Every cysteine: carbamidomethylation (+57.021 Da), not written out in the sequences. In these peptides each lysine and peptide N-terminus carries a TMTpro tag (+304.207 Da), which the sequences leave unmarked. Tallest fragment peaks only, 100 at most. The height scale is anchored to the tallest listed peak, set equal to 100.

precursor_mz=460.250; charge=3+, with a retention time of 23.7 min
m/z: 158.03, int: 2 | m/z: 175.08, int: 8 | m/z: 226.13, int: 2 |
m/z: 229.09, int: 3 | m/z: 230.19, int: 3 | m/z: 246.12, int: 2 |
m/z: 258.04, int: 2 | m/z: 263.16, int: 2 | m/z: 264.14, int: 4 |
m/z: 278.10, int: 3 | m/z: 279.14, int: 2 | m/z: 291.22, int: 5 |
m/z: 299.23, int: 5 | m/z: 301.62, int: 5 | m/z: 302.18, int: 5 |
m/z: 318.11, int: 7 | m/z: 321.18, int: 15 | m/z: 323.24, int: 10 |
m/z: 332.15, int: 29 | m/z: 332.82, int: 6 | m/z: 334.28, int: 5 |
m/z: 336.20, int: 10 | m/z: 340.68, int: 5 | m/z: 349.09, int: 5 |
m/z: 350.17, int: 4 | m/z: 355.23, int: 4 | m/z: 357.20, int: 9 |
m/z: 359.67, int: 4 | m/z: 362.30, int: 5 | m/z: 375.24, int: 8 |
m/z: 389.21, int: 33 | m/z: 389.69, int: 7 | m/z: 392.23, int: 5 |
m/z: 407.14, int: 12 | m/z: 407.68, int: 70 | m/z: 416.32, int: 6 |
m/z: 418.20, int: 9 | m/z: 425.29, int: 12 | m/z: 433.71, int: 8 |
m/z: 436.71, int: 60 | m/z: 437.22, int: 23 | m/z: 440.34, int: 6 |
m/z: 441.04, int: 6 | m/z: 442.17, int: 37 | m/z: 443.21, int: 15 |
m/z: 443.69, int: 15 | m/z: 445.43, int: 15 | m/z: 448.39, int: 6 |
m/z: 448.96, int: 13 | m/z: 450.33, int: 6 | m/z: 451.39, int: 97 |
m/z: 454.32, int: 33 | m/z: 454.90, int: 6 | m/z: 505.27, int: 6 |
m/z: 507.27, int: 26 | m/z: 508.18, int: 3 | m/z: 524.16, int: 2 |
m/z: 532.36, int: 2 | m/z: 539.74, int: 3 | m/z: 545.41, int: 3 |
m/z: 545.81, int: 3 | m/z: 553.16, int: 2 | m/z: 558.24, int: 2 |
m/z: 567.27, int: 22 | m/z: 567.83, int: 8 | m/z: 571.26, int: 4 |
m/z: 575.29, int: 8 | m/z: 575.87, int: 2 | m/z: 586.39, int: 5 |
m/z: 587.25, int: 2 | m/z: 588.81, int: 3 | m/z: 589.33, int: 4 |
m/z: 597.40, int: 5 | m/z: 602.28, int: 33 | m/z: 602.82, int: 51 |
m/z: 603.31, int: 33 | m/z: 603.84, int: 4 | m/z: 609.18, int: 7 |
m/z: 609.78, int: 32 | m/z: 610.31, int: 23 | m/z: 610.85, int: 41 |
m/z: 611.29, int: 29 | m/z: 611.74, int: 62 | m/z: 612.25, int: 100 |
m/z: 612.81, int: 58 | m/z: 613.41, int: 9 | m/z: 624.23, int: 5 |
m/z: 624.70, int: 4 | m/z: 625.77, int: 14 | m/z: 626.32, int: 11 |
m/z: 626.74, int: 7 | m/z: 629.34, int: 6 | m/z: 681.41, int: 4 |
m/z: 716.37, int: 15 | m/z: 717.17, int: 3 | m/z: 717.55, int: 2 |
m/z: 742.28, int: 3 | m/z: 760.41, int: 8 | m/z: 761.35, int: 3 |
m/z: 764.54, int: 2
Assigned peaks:
- 175.08: y1 +R
- 246.12: y2 +A
- 418.20: y4 +TA
- 505.27: y5 +S
- 602.28: y6 +P
- 716.37: y7 +N
- 436.71: y8^2 +R
- 392.23: b1 +S
- 507.27: b2 +D
- 332.15: b3^2 +R
- 389.21: b4^2 +N
- 567.27: b8^2
- 602.82: b9^2 +A
- 454.32: precursor-H2O^3
- 508.18: b2 isotope
- 717.17: y7 isotope
Peptide: SDRNPSTAAR
How sure: 0.99
PTMs: only the fixed ones; Calculated monoisotopic mass: 1377.7285 Da; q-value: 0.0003; From protein: Beta-galactosidase (KY5_7374, A0A291QLF4); Residues: 672-681; Measured neutral mass: 1377.728 Da; Residues whose order the peaks leave open: T7-A8

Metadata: Origin (species): Streptomyces formicae. Conditions of this sample: material: whole-cell biomass; medium: SFM agar; time: 5 days growth. The proteins had been digested by trypsin. The instrument was Orbitrap Eclipse, and the fragmentation method was CID. Low-resolution MS/MS; allow 0.5 m/z on fragment masses.